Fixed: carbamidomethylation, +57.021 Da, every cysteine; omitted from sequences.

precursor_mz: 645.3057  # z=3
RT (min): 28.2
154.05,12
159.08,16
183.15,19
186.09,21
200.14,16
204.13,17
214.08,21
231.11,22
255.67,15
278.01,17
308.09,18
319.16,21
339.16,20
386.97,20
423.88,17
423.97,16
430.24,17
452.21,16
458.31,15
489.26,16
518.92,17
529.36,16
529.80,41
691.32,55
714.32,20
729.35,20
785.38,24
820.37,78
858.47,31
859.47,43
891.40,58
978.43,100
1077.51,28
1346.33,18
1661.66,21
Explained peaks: y_2 204.13, y_3 319.16, y_5 489.26, y_7 691.32, y_8 820.37, y_9 891.40, y_10 978.43, y_11 1077.51, b_8 729.35, b_3-H2O 214.08, GT internal 159.08
First choice: GSSPIEGTQVSAEDSAVDGK [0.90]
Formula: C78H128N22O35
Precursor error: +2.1 ppm
Matched intensity: 47%
Cleavages seen: 9 of 19
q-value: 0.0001

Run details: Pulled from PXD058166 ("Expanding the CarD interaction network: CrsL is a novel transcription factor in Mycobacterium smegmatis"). Organism(s): Mycolicibacterium smegmatis. Sample conditions: material: cells; genotype: ApeB-FLAG; treatment: anhydrotetracycline induction; dose: 10 ng/mL anhydrotetracycline; time: stationary phase (24 h); medium: Middlebrook 7H9 with 0.2% glycerol and 0.05% Tween 80; extract: anti-FLAG immunoprecipitation eluate. Digestion was done with trypsin. The peptide ions were fragmented by HCD; the mass spectrometer was Orbitrap Fusion Lumos.